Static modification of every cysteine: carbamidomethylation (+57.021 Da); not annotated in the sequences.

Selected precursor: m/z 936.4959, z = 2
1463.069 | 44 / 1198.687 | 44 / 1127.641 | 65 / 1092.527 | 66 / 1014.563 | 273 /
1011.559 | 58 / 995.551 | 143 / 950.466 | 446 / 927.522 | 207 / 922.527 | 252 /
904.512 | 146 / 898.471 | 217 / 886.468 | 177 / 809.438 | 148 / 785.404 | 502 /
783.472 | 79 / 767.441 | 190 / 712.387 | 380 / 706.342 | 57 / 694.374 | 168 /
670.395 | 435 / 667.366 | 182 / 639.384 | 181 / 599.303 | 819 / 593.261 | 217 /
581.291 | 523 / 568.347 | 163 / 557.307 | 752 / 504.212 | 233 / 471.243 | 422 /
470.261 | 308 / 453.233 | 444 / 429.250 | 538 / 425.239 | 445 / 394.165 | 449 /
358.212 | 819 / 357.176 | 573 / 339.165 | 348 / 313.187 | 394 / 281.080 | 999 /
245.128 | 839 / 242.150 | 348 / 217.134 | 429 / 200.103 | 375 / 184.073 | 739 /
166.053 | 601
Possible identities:
  QIDIEIPIPFIAQLDM[Oxidation] - 0.99
Modifications: oxidation on M16 | Molecular formula: C86H138N18O26S | Theoretical neutral mass: 1870.9750 Da | Mass error: +1.2 ppm | Matched intensity: 80% | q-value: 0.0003 | From protein: Apolipoprotein B-100 (LOC106571178, A0A1S3M854) | Protein positions: 3298-3313 | Residues the ladder does not order: Q1-I2, P9-F10, A12-Q13
What each peak is: 166.053: y1; 200.103: int. AQ; 217.134: int. PF-28; 242.150: b2; 245.128: int. PF; 281.080: y2; 313.187: int. IAQ; 339.165: b3-18; 357.176: b3; 358.212: int. IPF; 394.165: y3; 429.250: int. PFIA; 453.233: b4-17; 470.261: b4; 471.243: int. IDIE; 504.212: y4-18; 557.307: int. PFIAQ; 568.347: int. PIPFI; 581.291: b5-18; 593.261: y5; 599.303: b5; 639.384: int. PIPFIA; 670.395: int. PFIAQL; 694.374: b6-18; 706.342: y6; 712.387: b6; 809.438: b7; 886.468: y8-64; 904.512: b8-18; 922.527: b8; 950.466: y8

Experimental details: The sample is from Salmo salar. Plasma diluted to 40 µg protein, in-solution trypsin digestion, ZipTip C18 cleanup; nanoLC on 50 cm Acclaim PepMap C18 coupled to Q Exactive, DDA top-10 HCD, label-free MS1 quantification with MaxQuant. Conditions of this sample: material: blood plasma. The protease here was trypsin. The mass spectrometer was Q Exactive.